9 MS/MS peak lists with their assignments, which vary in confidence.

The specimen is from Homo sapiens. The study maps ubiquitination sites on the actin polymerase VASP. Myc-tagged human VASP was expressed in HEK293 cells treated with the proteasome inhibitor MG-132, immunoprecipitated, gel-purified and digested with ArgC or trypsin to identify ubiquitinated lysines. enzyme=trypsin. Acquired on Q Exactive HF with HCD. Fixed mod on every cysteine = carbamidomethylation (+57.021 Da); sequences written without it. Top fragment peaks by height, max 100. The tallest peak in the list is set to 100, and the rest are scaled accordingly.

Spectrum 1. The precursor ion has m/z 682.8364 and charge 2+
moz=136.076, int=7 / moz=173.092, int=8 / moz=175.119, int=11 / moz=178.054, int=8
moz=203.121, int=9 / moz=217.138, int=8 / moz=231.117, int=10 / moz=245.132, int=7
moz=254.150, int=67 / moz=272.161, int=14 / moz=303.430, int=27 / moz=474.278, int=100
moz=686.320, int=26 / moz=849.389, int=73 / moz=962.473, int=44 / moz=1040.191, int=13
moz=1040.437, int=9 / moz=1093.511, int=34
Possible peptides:
#1 ATVMLYD[Dehydrated]DGNKR [45%]
#2 ATVMLYDD[Dehydrated]GNKR [45%]
From protein: Vasodilator-stimulated phosphoprotein (VASP, P50552)
Species: Homo sapiens
Observed mass: 1363.658 Da
Fragment annotation, assuming the first:
* 136.08 = imm(Y)
* 173.09 = b2+
* 175.12 = y1+
* 203.12 = internal VM-CO
* 217.14 = internal ML-CO
* 231.12 = internal VM
* 245.13 = internal ML
* 254.15 = b3-H2O+
* 272.16 = b3+
* 474.28 = y4+
* 686.32 = y6+
* 849.39 = y7+
* 962.47 = y8+
* 1093.51 = y9+

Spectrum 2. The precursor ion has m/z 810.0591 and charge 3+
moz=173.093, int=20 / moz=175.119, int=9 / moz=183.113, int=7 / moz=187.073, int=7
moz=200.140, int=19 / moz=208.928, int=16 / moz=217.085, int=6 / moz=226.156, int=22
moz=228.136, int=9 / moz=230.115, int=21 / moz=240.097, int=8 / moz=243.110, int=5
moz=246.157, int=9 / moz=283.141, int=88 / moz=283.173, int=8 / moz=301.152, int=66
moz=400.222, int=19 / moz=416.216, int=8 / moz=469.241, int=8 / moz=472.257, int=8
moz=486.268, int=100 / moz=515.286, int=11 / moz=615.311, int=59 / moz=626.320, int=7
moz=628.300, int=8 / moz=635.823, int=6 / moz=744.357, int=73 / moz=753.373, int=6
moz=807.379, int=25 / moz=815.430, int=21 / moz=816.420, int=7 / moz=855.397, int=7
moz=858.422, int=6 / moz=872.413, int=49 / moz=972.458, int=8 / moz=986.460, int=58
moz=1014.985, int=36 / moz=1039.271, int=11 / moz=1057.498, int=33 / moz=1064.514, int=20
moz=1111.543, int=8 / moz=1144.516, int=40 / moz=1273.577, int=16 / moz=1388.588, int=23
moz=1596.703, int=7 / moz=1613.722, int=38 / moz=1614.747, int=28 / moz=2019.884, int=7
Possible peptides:
#1 ATQVGEKTPKDESANQEEPE[Methyl]AR [85%]
Modified residues: methylation on E20
Calculated mass: 2427.1514 Da
Matched intensity: 86%
From protein: Vasodilator-stimulated phosphoprotein (VASP, P50552)
Species: Homo sapiens
Observed mass: 2427.155 Da
Fragment annotation:
* 173.09 = b2+
* 175.12 = y1+
* 187.07 = internal GE
* 200.14 = internal QV-CO
* 217.09 = internal ES
* 226.16 = internal PK
* 228.14 = internal QV
* 230.12 = internal TQ
* 243.11 = internal NQ
* 246.16 = y2+
* 283.14 = b3-H2O+
* 301.15 = b3+
* 400.22 = b4+
* 416.22 = internal GEKT
* 469.24 = y4-NH3+
* 486.27 = y4+
* 615.31 = y5+
* 628.30 = internal PKDESA
* 744.36 = y6+
* 807.38 = y14++
* 815.43 = b8+
* 855.40 = y7-NH3+
* 872.41 = y7+
* 986.46 = y8+
* 1014.99 = y18++
* 1057.50 = y9+
* 1064.51 = y19++
* 1144.52 = y10+
* 1273.58 = y11+
* 1388.59 = y12+
* 1596.70 = y14-NH3+
* 1613.72 = y14+

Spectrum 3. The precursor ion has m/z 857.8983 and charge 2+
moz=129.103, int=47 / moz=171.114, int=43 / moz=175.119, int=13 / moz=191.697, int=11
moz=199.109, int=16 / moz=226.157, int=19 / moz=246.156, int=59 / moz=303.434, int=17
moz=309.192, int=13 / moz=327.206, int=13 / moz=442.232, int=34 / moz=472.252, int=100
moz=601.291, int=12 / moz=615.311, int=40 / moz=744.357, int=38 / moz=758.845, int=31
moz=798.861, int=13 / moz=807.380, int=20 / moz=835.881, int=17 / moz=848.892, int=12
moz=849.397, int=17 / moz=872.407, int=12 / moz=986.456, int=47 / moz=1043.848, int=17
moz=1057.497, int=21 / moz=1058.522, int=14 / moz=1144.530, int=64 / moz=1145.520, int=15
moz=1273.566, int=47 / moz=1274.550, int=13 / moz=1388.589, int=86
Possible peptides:
#1 TPKDESANQEE[Methyl]PEAR [50%]
#2 TPKDESANQE[Methyl]EPEAR [35%]
From protein: Vasodilator-stimulated phosphoprotein (VASP, P50552)
Species: Homo sapiens
Observed mass: 1713.782 Da
Fragment annotation, assuming the first:
* 171.11 = a2+
* 175.12 = y1+
* 199.11 = b2+
* 226.16 = internal PK
* 246.16 = y2+
* 309.19 = b3-H2O+
* 327.21 = b3+
* 442.23 = b4+
* 472.25 = y4+
* 615.31 = y5+
* 744.36 = y6+
* 758.85 = y13++
* 798.86 = y14-NH3++
* 807.38 = y14++
* 848.89 = precursor-H2O++
* 849.40 = precursor-NH3++
* 872.41 = y7+
* 986.46 = y8+
* 1057.50 = y9+
* 1144.53 = y10+
* 1273.57 = y11+
* 1388.59 = y12+

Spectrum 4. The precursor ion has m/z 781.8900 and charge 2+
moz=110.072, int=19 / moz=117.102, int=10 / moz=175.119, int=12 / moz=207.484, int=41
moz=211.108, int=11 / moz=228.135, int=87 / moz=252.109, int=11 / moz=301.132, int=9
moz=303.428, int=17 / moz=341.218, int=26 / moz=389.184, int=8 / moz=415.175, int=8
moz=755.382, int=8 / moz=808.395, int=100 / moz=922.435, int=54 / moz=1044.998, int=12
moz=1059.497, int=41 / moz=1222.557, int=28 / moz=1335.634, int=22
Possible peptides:
#1 VQIYHNP[Oxidation]TANSFR [70%]
Observed mass: 1561.765 Da
Fragment annotation:
* 110.07 = imm(H)
* 175.12 = y1+
* 211.11 = b2-NH3+
* 228.14 = b2+
* 252.11 = internal HN
* 301.13 = internal YH
* 341.22 = b3+
* 415.18 = internal YHN
* 755.38 = b6+
* 808.40 = y7+
* 922.44 = y8+
* 1059.50 = y9+
* 1222.56 = y10+
* 1335.63 = y11+

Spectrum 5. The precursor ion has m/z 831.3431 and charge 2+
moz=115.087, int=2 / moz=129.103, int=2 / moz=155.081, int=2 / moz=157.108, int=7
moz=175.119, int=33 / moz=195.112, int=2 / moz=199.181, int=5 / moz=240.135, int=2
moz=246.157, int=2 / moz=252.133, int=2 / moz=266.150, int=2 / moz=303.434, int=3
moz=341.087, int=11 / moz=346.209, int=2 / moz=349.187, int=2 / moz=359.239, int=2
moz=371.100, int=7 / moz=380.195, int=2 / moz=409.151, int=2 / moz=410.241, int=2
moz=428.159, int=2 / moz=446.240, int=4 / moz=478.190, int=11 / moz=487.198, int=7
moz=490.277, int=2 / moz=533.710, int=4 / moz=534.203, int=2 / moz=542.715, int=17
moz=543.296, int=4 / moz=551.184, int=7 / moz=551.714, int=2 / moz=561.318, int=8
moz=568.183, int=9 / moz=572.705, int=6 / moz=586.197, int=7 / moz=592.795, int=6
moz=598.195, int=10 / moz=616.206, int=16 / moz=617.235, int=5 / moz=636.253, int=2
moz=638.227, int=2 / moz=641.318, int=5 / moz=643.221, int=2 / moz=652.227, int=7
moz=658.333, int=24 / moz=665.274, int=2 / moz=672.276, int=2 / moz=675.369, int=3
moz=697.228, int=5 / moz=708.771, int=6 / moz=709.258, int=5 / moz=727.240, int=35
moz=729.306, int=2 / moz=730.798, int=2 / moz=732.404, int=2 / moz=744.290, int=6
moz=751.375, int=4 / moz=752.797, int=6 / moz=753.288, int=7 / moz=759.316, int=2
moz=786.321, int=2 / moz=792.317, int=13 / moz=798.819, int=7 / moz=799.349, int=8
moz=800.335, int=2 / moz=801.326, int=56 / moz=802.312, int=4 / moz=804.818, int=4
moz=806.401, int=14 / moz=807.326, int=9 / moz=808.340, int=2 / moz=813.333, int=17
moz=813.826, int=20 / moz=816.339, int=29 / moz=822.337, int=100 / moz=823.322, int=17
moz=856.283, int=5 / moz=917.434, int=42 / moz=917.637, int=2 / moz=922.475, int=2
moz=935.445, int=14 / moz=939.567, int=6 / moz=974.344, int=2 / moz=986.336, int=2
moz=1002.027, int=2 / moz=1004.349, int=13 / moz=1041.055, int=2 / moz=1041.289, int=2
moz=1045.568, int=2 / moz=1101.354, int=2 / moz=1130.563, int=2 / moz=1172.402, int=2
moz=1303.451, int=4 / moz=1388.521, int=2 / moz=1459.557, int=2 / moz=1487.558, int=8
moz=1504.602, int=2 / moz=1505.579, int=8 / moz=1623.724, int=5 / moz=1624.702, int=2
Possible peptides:
#1 SGGGGLMEEMNAMLAR + a calcium ion in place of two protons (+37.947 Da) (site open) [90%]
From protein: Vasodilator-stimulated phosphoprotein (VASP, P50552)
Species: Homo sapiens
Observed mass: 1660.672 Da
Fragment annotation:
* 157.11 = y1-H2O+
* 175.12 = y1+
* 246.16 = y2+
* 359.24 = y3+
* 490.28 = y4+
* 542.72 = y9-H2O++
* 551.71 = y9++
* 561.32 = y5+
* 617.24 = y10++
* 658.33 = y6-NH3+
* 665.27 = y11-NH3++
* 675.37 = y6+
* 727.24 = b8+
* 730.80 = y13++
* 759.32 = y14++
* 806.40 = y7+
* 822.34 = precursor-H2O++
* 856.28 = b9+
* 917.43 = y8-H2O+
* 935.45 = y8+
* 1101.35 = b11+
* 1172.40 = b12+
* 1303.45 = b13+
* 1487.56 = b15+

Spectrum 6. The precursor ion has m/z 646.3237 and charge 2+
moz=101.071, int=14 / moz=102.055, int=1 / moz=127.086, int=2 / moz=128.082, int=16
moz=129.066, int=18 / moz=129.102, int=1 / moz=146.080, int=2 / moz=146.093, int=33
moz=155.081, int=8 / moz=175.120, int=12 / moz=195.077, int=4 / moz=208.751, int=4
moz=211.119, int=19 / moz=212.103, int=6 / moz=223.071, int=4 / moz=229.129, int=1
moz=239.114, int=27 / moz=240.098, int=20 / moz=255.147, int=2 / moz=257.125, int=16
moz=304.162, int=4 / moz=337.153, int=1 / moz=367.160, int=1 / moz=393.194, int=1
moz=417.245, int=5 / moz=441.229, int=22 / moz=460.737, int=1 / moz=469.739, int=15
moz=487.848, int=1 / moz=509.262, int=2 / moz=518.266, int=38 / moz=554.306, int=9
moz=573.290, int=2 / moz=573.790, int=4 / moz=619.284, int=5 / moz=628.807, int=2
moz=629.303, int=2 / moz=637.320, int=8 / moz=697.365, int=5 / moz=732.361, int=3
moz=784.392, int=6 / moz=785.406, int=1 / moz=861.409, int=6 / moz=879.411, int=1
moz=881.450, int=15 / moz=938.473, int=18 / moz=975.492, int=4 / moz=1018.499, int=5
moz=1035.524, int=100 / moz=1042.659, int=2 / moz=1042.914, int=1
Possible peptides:
#1 QQPGPSE[Methyl]HIER [90%]
Modified residues: methylation on E7
Calculated mass: 1290.6317 Da
Matched intensity: 73%
From protein: Vasodilator-stimulated phosphoprotein (VASP, P50552)
Species: Homo sapiens
Observed mass: 1290.633 Da
Fragment annotation:
* 101.07 = a1+
* 102.06 = imm(E)
* 127.09 = internal PG-CO
* 155.08 = internal PG
* 175.12 = y1+
* 229.13 = a2+
* 239.11 = b2-H2O+
* 240.10 = b2-NH3+
* 257.13 = b2+
* 304.16 = y2+
* 337.15 = b3-NH3+
* 417.25 = y3+
* 441.23 = y7++
* 460.74 = y8-H2O++
* 469.74 = y8++
* 509.26 = y9-H2O++
* 518.27 = y9++
* 554.31 = y4+
* 573.29 = y10-H2O++
* 619.28 = internal PGPSE[Methyl]H
* 637.32 = precursor-H2O++
* 697.37 = y5+
* 784.39 = y6+
* 881.45 = y7+
* 938.47 = y8+
* 1018.50 = y9-NH3+
* 1035.52 = y9+

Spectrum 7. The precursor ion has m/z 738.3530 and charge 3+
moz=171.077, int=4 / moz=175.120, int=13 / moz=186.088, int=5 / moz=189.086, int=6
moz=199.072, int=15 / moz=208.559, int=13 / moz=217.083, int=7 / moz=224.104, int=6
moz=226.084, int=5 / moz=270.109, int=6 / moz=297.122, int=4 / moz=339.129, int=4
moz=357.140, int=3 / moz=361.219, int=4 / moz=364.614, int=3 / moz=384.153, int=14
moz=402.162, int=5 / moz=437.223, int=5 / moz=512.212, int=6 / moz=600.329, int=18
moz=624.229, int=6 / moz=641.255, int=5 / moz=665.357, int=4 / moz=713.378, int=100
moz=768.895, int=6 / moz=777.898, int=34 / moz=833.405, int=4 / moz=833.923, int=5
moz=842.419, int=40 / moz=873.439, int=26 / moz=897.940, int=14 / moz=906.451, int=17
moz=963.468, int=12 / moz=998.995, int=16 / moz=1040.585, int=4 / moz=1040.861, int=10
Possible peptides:
#1 ESANQEEPEARVPAQSESVR [99%]
Modified residues: none
Calculated mass: 2212.0356 Da
Matched intensity: 84%
From protein: Vasodilator-stimulated phosphoprotein (VASP, P50552)
Species: Homo sapiens
Observed mass: 2212.037 Da
Fragment annotation:
* 175.12 = y1+
* 186.09 = internal AN
* 189.09 = a2+
* 199.07 = b2-H2O+
* 217.08 = b2+
* 270.11 = b3-H2O+
* 361.22 = y3+
* 384.15 = b4-H2O+
* 402.16 = b4+
* 437.22 = y8++
* 512.21 = b5-H2O+
* 600.33 = y11++
* 641.26 = b6-H2O+
* 713.38 = y13++
* 768.90 = y14-H2O++
* 777.90 = y14++
* 833.41 = y15-H2O++
* 842.42 = y15++
* 873.44 = y8+
* 897.94 = y16-NH3++
* 906.45 = y16++
* 963.47 = y17++
* 999.00 = y18++

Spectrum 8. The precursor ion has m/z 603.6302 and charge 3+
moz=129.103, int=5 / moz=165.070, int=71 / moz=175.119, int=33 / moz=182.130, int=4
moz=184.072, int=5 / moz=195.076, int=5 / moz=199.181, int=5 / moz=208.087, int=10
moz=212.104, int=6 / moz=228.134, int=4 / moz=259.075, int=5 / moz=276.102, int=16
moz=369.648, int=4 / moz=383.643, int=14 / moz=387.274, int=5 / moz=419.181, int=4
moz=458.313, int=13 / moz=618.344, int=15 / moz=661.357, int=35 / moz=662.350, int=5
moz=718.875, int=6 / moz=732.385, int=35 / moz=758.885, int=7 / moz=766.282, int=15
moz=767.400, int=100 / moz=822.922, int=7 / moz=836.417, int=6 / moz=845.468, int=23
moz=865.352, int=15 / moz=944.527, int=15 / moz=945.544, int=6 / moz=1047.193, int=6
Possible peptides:
#1 M[Oxidation]QPDQQVVINCAIVR + a sodium ion in place of a proton (+21.982 Da) (site open) [90%]
From protein: Vasodilator-stimulated phosphoprotein (VASP, P50552)
Species: Homo sapiens
Observed mass: 1807.869 Da
Fragment annotation:
* 175.12 = y1+
* 212.10 = b2-CH4SO+
* 228.13 = internal QV
* 259.08 = b2-NH3+
* 276.10 = b2+
* 387.27 = y3+
* 458.31 = y4+
* 618.34 = y5+
* 718.88 = y12++
* 732.39 = y6+
* 758.89 = y13-NH3++
* 766.28 = b6+
* 767.40 = y13++
* 822.92 = y14-NH3++
* 845.47 = y7+
* 865.35 = b7+
* 944.53 = y8+

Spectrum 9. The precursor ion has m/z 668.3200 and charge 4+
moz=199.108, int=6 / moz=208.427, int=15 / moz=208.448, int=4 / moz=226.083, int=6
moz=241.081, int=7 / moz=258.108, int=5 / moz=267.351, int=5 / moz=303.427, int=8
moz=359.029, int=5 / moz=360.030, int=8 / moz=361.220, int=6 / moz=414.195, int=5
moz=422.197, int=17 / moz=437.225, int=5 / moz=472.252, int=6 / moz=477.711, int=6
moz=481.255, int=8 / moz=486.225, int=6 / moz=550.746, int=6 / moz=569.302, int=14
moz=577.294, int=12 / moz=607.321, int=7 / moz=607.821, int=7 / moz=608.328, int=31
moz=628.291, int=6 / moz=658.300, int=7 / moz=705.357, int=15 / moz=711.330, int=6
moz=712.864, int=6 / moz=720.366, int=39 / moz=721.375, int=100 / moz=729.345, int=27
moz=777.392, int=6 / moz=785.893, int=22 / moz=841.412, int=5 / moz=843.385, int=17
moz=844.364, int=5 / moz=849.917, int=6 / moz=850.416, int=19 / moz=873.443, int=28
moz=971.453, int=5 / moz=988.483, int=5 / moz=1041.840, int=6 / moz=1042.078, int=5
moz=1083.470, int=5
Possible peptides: no peptide assigned
Observed mass: 2669.251 Da